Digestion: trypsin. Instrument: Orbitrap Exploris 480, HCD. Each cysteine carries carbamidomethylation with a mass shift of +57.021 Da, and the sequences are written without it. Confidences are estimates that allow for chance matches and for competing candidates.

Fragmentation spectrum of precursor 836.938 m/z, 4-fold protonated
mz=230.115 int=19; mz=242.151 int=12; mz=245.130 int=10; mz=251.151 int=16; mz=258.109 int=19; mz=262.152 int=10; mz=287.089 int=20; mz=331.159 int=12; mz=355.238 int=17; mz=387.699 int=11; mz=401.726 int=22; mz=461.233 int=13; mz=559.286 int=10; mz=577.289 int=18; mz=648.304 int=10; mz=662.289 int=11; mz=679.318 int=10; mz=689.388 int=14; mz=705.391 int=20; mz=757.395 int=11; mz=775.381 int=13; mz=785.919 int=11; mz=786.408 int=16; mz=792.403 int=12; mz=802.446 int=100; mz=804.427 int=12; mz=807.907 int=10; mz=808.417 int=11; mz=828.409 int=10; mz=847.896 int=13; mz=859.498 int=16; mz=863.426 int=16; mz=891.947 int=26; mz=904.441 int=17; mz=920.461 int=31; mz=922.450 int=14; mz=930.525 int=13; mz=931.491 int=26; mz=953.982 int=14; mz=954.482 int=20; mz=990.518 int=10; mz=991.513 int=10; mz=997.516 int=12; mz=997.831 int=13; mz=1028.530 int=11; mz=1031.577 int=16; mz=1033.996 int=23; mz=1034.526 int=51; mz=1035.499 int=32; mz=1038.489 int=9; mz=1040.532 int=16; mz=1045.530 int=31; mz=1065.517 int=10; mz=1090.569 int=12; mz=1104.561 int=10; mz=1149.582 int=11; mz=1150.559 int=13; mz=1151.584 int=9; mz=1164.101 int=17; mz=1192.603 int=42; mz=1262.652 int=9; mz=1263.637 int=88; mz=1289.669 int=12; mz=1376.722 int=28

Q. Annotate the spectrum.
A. 230.115 = QE-CO internal | 242.151 = IQ internal | 251.151 = HL internal | 258.109 = QE internal | 262.152 = y2 | 355.238 = b3 | 401.726 = y8^2+ | 705.391 = y7 | 757.395 = y14^2+ | 802.446 = y8 | 891.947 = y17^2+ | 920.461 = y18^2+ | 931.491 = y9 | 997.516 = y30^3+ | 1028.530 = b31^3+ | 1045.530 = y10 | 1090.569 = y22^2+ | 1164.101 = y23^2+ | 1192.603 = y11 | 1263.637 = y12 | 1376.722 = y13

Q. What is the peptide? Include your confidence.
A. {"LIQEAGGVHLFIGGIGPDGHIAFNEPGSSLVSR": 0.99}

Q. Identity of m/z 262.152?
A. At m/z 262.152 the ion is y2, which denotes the last 2 residues (SR), charge 1+.

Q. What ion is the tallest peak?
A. Peak m/z 802.446 -> y8: the last 8 residues (PGSSLVSR), charge 1+.